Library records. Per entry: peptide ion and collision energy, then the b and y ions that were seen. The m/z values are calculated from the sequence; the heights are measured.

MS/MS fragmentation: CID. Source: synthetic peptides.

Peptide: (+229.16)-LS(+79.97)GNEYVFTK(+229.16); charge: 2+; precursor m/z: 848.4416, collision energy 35
343.254[12%] b1|376.276[19%] y1|477.323[17%] y2|510.253[11%] b2|567.274[1%] b3|624.392[48%] y3|681.317[10%] b4|723.460[24%] y4
810.360[22%] b5|886.524[41%] y5|973.423[16%] b6|1015.566[14%] y6|1072.491[24%] b7|1129.609[7%] y7|1186.631[100%] y8|1219.560[8%] b8
1353.629[5%] y9

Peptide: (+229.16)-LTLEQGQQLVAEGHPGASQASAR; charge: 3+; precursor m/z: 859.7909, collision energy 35
343.254[3%] b1|404.225[2%] y4|422.717[3%] y9^2|444.302[5%] b2|491.247[7%] y10^2|519.757[5%] y11^2|532.284[3%] y5|557.386[8%] b3
584.279[3%] y12^2|619.316[10%] y6|619.797[4%] y13^2|669.331[6%] y14^2|686.429[16%] b4|690.353[4%] y7|725.873[5%] y15^2|747.374[8%] y8
789.903[3%] y16^2|814.487[15%] b5|844.427[100%] y9|867.473[3%] b14^2|871.509[5%] b6|882.443[3%] y18^2|915.999[3%] b15^2|944.510[3%] b16^2
946.472[3%] y19^2|980.029[4%] b17^2|981.486[10%] y10|999.567[11%] b7|1010.993[3%] y20^2|1023.544[10%] b18^2|1038.508[18%] y11|1087.574[4%] b19^2
1118.059[6%] y22^2|1123.092[4%] b20^2|1127.626[9%] b8|1166.608[3%] b21^2|1167.550[7%] y12|1202.127[7%] b22^2|1238.587[16%] y13|1240.710[8%] b9
1337.656[5%] y14|1339.778[11%] b10|1410.815[5%] b11|1450.740[1%] y15|1539.858[6%] b12|1578.798[2%] y16|1596.879[8%] b13

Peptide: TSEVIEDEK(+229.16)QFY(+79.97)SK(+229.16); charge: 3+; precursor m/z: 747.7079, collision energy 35
318.130[7%] b3|353.672[2%] y3^2|376.276[34%] y1|417.198[19%] b4|427.207[18%] y4^2|463.308[69%] y2|491.236[13%] y5^2|530.282[19%] b5
630.830[25%] b9^2|659.325[10%] b6|669.865[55%] y6^2|694.859[49%] b10^2|706.337[91%] y3|734.386[28%] y7^2|768.393[38%] b11^2|774.352[9%] b7
791.900[70%] y8^2|853.406[48%] y4|856.421[62%] y9^2|889.908[53%] b12^2|903.394[13%] b8|912.963[100%] y10^2|933.424[12%] b13^2|962.497[22%] y11^2
981.464[3%] y5|1027.018[11%] y12^2|1070.534[1%] y13^2|1260.652[11%] b9|1338.722[12%] y6|1388.711[5%] b10

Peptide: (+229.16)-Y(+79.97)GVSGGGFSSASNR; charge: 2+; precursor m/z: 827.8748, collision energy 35
289.162[7%] y2|376.194[24%] y3|384.685[1%] y7^2|413.196[2%] y8^2|447.231[27%] y4|473.200[34%] b1|530.221[28%] b2|534.263[40%] y5
621.295[45%] y6|629.290[69%] b3|716.322[23%] b4|768.363[23%] y7|773.343[30%] b5|830.365[7%] b6|882.406[34%] y9|887.386[40%] b7
939.428[70%] y10|1026.460[100%] y11|1034.455[64%] b8|1121.487[9%] b9|1125.528[14%] y12|1182.550[56%] y13|1208.519[4%] b10|1279.556[11%] b11
1366.588[4%] b12|1480.631[34%] b13

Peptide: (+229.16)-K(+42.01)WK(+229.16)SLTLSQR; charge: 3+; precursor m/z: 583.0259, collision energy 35
175.119[8%] y1|252.150[1%] y4^2|303.178[2%] y2|390.210[6%] y3|400.276[29%] b1|472.310[33%] b3^2|503.294[8%] y4|515.826[32%] b4^2
572.368[41%] b5^2|586.355[5%] b2|604.341[20%] y5|622.892[56%] b6^2|674.401[100%] y9^2|679.434[57%] b7^2|717.425[11%] y6|722.950[34%] b8^2
786.979[72%] b9^2|804.457[18%] y7|1347.795[1%] y9

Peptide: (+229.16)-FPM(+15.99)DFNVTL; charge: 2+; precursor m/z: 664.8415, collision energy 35
233.150[38%] y2|332.218[3%] y3|377.239[10%] b1|446.261[3%] y4|621.327[7%] b3|883.422[10%] b5|952.444[7%] y8|997.465[14%] b6
1096.533[100%] b7

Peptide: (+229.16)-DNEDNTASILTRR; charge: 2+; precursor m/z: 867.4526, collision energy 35
345.197[10%] b1|459.240[4%] b2|516.301[18%] y9^2|545.352[1%] y4|573.815[6%] y10^2|588.283[12%] b3|638.336[1%] y11^2|695.358[100%] y12^2
703.310[81%] b4|745.468[2%] y6|780.397[21%] b12^2|816.505[2%] y7|817.353[8%] b5|917.553[2%] y8|918.400[3%] b6|989.437[5%] b7
1031.596[44%] y9|1076.469[3%] b8|1146.623[7%] y10|1189.553[3%] b9|1302.637[3%] b10|1389.708[4%] y12|1403.685[2%] b11|1559.786[24%] b12

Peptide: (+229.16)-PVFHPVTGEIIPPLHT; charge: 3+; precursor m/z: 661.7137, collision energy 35
257.124[2%] y2|355.713[7%] b4^2|404.239[3%] b5^2|426.291[1%] b2|453.774[24%] b6^2|467.261[2%] y4|504.297[5%] b7^2|532.808[3%] b8^2
564.314[40%] y5|573.360[8%] b3|588.835[1%] y11^2|597.329[38%] b9^2|637.361[11%] y12^2|653.871[5%] b10^2|677.398[7%] y6|710.419[100%] b4
758.940[4%] b12^2|790.482[4%] y7|807.471[1%] b5|864.008[7%] b14^2|906.540[2%] b6|919.525[2%] y8|976.546[6%] y9|1077.594[11%] y10
1419.820[5%] b11

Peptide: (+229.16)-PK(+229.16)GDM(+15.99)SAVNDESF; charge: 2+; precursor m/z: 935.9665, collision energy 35
545.802[5%] b6^2|581.321[9%] b7^2|611.231[2%] y5|630.855[12%] b8^2|684.481[9%] b2|687.876[17%] b9^2|710.299[3%] y6|741.502[4%] b3
745.390[100%] b10^2|772.859[1%] y12^2|781.336[3%] y7|809.911[50%] b11^2|853.427[39%] b12^2|856.529[55%] b4|868.368[5%] y8|1003.565[3%] b5
1015.404[8%] y9|1090.597[3%] b6|1161.634[7%] b7|1187.452[1%] y11|1260.702[9%] b8|1374.745[1%] b9|1489.772[1%] b10

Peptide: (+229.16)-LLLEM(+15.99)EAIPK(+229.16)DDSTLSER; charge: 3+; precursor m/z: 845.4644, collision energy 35
343.254[25%] b1|456.338[38%] b2|569.422[38%] b3|688.865[75%] y10^2|692.357[100%] y6|698.465[50%] b4|780.925[25%] y12^2|807.384[50%] y7
864.505[25%] b11^2|922.411[75%] y8|974.543[25%] b6|983.485[25%] y15^2|1045.580[25%] b7|1096.570[25%] y17^2|1158.664[75%] b8|1180.637[25%] b17^2
1376.722[50%] y10

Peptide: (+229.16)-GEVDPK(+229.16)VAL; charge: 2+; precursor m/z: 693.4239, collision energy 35
416.234[8%] b2|515.303[4%] b3|542.824[12%] b6^2|592.358[18%] b7^2|627.877[20%] b8^2|630.330[100%] b4|659.465[1%] y4|756.518[89%] y5
871.545[3%] y6|970.613[3%] y7

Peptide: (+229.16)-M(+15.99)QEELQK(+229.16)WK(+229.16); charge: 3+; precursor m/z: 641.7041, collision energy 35
376.276[29%] y1|377.206[10%] b1|460.310[22%] y3^2|505.264[5%] b2|524.339[22%] y4^2|562.355[31%] y2|580.881[100%] y5^2|634.307[5%] b3
645.403[16%] y6^2|681.379[31%] b7^2|709.924[16%] y7^2|763.349[22%] b4|773.953[18%] y8^2|774.418[41%] b8^2|876.433[13%] b5|919.613[7%] y3
1004.492[4%] b6|1047.672[2%] y4|1546.899[1%] y8

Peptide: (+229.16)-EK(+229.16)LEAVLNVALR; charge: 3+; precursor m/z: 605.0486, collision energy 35
175.119[4%] y1|359.240[18%] y3|415.281[16%] b3^2|458.309[4%] y4|479.802[64%] b4^2|515.321[31%] b5^2|564.855[53%] b6^2|572.352[13%] y5
621.397[18%] b7^2|678.419[86%] b8^2|685.436[18%] y6|727.953[69%] b9^2|763.471[35%] b10^2|784.504[12%] y7|820.013[16%] b11^2|829.555[100%] b3
855.541[25%] y8|984.584[8%] y9|1029.635[1%] b5|1097.668[4%] y10|1128.703[1%] b6

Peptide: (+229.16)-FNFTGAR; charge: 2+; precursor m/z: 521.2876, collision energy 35
175.119[42%] y1|246.156[3%] y2|303.178[8%] y3|377.239[33%] b1|404.225[16%] y4|491.282[59%] b2|551.294[23%] y5|638.350[50%] b3
665.337[65%] y6|739.398[67%] b4|796.419[84%] b5|867.456[100%] b6